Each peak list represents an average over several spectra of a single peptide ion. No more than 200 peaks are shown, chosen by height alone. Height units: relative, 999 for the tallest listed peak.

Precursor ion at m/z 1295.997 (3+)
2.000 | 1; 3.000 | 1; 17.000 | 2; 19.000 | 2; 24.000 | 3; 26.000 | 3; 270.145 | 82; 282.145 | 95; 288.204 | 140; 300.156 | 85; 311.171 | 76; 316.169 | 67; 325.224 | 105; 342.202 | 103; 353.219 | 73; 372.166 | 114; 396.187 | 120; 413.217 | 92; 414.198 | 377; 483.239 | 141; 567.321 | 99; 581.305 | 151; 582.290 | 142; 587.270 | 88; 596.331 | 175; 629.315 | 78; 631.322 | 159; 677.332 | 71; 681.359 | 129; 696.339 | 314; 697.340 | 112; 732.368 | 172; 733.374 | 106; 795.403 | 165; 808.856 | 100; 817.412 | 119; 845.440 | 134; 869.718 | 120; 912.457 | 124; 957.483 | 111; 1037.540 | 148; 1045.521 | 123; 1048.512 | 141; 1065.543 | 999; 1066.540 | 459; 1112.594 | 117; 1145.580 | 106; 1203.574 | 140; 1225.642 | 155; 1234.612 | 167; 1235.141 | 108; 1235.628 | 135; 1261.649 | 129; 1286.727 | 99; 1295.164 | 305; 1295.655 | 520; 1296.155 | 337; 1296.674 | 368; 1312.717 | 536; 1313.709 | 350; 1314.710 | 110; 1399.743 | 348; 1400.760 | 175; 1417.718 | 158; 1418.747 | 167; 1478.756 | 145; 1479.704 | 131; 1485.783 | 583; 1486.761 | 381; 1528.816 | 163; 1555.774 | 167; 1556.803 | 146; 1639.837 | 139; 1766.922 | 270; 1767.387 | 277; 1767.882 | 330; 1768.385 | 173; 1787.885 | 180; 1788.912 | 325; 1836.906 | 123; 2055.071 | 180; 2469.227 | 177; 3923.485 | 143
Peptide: VPVPPGC[Carbamidomethyl]LIDVNGVPTTN[Deamidated]PAVMQESPLGSLLTFAEHK
Probability correct: 55%
Alternatives: VPVPPGC[Carbamidomethyl]LIDVN[Deamidated]GVPTTNPAVMQESPLGSLLTFAEHK (35%)
Positional isomers that this scan does not fully resolve.
From protein: Hydroxycarboxylate dehydrogenase B (hcxB, P30178)
Location: 199-235
Protein's organism: Escherichia coli
Assignments for the leading candidate:
mz,ion
282.145,internal PTT-H2O
300.156,internal PTT
316.169,y5++
342.202,internal LID
396.187,y3-NH3
413.217,y3
631.322,y5
732.368,y6
733.374,y6 isotope
845.440,y7
1048.512,b10
1235.141,y23++
1235.628,y23++ isotope
1261.649,b12
1312.717,y12
1313.709,y12 isotope
1314.710,y12 2nd isotope
1399.743,y13
1400.760,y13 isotope
1417.718,b14
1528.816,y14
1639.837,y15-NH3
1787.885,y16
1788.912,y16 isotope
1836.906,y35-NH3++
2055.071,y19
2469.227,y23

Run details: The specimen is from Escherichia coli. How were the ions fragmented? By HCD.